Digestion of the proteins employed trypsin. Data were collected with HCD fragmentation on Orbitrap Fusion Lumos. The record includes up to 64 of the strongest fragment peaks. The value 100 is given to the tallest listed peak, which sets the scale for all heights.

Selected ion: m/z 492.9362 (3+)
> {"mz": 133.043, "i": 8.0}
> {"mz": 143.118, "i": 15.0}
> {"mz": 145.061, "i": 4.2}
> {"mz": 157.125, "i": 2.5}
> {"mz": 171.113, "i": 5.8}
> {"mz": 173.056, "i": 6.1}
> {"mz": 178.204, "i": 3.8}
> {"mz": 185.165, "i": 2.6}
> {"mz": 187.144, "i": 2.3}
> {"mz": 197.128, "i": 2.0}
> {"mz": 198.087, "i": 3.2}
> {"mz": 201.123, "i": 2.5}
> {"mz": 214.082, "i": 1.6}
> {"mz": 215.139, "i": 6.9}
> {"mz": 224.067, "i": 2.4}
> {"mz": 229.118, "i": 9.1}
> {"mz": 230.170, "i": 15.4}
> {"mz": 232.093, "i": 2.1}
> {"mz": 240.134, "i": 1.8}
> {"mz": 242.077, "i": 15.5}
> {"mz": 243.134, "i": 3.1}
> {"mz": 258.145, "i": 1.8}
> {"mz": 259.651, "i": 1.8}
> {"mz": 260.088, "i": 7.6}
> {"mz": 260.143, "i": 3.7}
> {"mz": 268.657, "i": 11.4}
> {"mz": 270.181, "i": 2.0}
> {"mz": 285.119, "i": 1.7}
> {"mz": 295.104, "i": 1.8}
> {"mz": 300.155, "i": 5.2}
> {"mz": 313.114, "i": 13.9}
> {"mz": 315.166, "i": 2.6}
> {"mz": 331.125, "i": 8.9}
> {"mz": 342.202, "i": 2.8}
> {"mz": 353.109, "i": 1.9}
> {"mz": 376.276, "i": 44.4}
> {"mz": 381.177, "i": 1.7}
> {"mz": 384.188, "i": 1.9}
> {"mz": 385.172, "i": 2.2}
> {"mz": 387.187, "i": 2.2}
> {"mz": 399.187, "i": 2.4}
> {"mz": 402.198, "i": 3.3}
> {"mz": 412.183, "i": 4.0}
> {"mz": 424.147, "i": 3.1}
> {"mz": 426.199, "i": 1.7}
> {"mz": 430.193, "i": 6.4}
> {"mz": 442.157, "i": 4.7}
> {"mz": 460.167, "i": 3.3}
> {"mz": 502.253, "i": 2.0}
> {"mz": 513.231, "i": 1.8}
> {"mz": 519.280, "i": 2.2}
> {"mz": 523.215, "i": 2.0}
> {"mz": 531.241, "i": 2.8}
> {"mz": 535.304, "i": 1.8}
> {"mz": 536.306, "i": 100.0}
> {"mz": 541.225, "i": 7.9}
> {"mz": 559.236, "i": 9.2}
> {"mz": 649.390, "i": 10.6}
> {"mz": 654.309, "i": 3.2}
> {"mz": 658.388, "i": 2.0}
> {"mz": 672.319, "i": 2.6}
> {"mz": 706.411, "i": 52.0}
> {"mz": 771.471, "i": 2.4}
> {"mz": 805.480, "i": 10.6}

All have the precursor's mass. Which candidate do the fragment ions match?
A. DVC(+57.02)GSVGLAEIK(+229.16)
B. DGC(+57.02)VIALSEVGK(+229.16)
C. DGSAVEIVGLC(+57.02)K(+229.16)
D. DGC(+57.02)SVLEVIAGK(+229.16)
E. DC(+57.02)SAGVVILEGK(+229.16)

Candidate C: DGSAVEIVGLC(+57.02)K(+229.16).

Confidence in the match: very high
Peak assignments: 133.04 is imm. C(cam), 143.12 is internal-AV-CO, 145.06 is a2, 171.11 is internal-AV, 173.06 is b2, 201.12 is internal-VE-CO, 215.14 is internal-EI-CO, 229.12 is internal-VE, 230.17 is tag ion, 232.09 is a3, 240.13 is internal-SAV-H2O, 242.08 is b3-H2O, 243.13 is internal-EI, 258.15 is internal-SAV, 260.09 is b3, 260.14 is y2-NH3 2+, 268.66 is y2 2+, 270.18 is internal-IVG, 300.16 is internal-AVE, 313.11 is b4-H2O, 315.17 is internal-GSAV, 331.13 is b4, 342.20 is internal-VEI, 376.28 is y1, 387.19 is internal-SAVE, 402.20 is a5, 412.18 is b5-H2O, 430.19 is b5, 519.28 is y2-NH3, 531.24 is a6, 536.31 is y2, 541.23 is b6-H2O, 559.24 is b6, 649.39 is y3, 654.31 is b7-H2O, 672.32 is b7, 706.41 is y4, 805.48 is y5